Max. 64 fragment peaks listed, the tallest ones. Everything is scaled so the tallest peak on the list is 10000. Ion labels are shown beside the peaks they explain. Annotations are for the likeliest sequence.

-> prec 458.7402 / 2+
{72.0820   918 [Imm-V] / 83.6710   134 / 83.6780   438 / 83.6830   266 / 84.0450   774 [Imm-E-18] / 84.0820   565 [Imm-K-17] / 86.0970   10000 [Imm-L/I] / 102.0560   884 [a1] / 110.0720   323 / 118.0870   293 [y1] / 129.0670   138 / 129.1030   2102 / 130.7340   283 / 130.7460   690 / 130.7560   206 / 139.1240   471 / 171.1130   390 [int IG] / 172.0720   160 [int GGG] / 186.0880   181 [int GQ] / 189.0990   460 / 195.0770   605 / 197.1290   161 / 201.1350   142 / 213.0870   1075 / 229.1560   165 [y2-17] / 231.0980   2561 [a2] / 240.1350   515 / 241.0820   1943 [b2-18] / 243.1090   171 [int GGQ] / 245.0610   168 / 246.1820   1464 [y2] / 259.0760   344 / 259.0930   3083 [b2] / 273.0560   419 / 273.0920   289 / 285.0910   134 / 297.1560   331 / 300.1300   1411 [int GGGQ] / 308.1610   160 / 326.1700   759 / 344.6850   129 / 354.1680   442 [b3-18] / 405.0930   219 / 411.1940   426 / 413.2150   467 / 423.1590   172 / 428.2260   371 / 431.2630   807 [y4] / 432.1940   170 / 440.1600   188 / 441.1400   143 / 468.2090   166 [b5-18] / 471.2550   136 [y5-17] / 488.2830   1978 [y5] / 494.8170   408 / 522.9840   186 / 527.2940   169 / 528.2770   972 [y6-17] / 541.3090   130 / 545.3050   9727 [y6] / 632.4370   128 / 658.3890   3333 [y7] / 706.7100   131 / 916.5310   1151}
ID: EEIGGGQKV
Conf.: 99%
Modifications: none; Chemical formula: C38H65N11O15; Monoisotopic mass: 915.4662 Da; Precursor mass error: -0.3 ppm; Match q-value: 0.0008; Protein's organism: Homo sapiens

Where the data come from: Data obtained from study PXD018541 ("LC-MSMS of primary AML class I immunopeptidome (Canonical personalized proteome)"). The sample under study is from Homo sapiens. Sample conditions: material: leukemic blasts; clinical group: acute myeloid leukemia; extract: MHC class I peptides. Note that the peptides were measured with no protease digestion. The mass spectrometer used for acquisition was Q Exactive HF.